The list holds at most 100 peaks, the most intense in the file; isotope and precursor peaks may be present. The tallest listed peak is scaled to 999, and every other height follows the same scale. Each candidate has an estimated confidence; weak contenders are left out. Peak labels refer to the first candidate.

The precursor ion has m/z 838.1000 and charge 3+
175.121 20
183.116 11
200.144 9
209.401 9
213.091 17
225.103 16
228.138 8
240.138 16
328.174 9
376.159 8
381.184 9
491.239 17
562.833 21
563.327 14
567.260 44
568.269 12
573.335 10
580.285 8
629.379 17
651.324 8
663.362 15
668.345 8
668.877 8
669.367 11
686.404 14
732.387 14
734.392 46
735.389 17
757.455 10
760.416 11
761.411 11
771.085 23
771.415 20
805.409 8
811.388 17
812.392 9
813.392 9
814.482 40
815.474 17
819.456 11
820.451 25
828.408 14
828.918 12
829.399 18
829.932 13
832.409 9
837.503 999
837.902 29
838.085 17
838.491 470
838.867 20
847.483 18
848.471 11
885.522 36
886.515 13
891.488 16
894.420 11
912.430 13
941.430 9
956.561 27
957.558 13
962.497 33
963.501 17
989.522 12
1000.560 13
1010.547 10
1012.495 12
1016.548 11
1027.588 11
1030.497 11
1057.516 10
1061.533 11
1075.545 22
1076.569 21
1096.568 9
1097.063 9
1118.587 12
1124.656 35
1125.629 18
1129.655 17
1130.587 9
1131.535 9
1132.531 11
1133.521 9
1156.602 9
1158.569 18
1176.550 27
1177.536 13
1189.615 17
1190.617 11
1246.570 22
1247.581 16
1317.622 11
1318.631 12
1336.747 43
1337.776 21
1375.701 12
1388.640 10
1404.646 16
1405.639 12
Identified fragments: 573.335 y5; 757.455 y7; 814.482 y8; 885.522 y9; 956.561 y10; 1027.588 y11; 1124.656 y12; 562.833 y12++; 1336.747 y14; 668.877 y14++; 225.103 b2; 567.260 b5; 811.388 b7; 912.430 b8; 1176.550 b10; 1388.640 b12; 1010.547 y11-NH3; 894.420 b8-H2O; 832.409 precursor-NH3+++; 240.138 internal-PAA; 381.184 internal-PDPA; 812.392 b7 isotope; 957.558 y10 isotope
Suggested sequence: SHDVQPFTYTPDPAAAGALNVNVK
Probability: 99%
Modified residues: none | Molecular formula: C112H170N30O36 | Precursor error: +15.4 ppm | Intensity explained: 15% | Bond coverage: 12 of 23 | From protein: Nuclear factor of activated T-cells 5 (NFAT5, O94916) | Residues: 533-556 | Organism: Homo sapiens | Neutral mass: 2511.278 Da | Order not fixed by the main ion series: S1-H2, D3-Q5, P6-F7, Y9-T10, P11-D12, A18-L19, N20-K24

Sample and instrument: Taxonomy: Homo sapiens. The sample: strain: HK-2; material: cells. The sample was digested using trypsin. Which instrument and fragmentation? Q Exactive and HCD.